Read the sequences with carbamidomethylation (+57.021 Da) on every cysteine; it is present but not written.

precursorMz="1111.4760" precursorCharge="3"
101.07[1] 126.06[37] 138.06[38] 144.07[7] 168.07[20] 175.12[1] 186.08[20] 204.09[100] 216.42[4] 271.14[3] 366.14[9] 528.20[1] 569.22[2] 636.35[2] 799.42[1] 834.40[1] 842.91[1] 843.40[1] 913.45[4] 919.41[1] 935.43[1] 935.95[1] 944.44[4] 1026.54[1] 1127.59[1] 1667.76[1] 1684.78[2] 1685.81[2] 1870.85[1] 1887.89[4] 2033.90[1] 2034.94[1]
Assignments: y1 +R at 175.12, y5 at 636.35, y7 +NY at 913.45, y8 +I at 1026.54, y9 +T at 1127.59, a1 at 101.07, oxonium HexNAc fragment at 138.06, oxonium HexNAc fragment at 144.07, oxonium HexNAc-2H2O at 168.07, oxonium HexNAc-H2O at 186.08, oxonium HexNAc at 204.09, oxonium HexHexNAc at 366.14, oxonium Hex2HexNAc at 528.20, Y0^2 at 842.91, Y1^2 at 944.44, Y1 at 1887.89
Likeliest peptide: QADNETINYSNFLR with an N-glycan of composition HexNAc5Hex3Fuc1 (+1647.613 Da) (unlocalised)
Chance of being right: 90%
Precursor neutral mass: 3331.406 Da

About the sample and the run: Species listed for the study: Homo sapiens and Mus musculus. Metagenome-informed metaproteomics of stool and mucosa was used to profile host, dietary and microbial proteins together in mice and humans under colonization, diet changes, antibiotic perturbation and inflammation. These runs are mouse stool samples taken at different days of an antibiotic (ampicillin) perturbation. The peptides result from digestion with trypsin. The fragments were produced by HCD.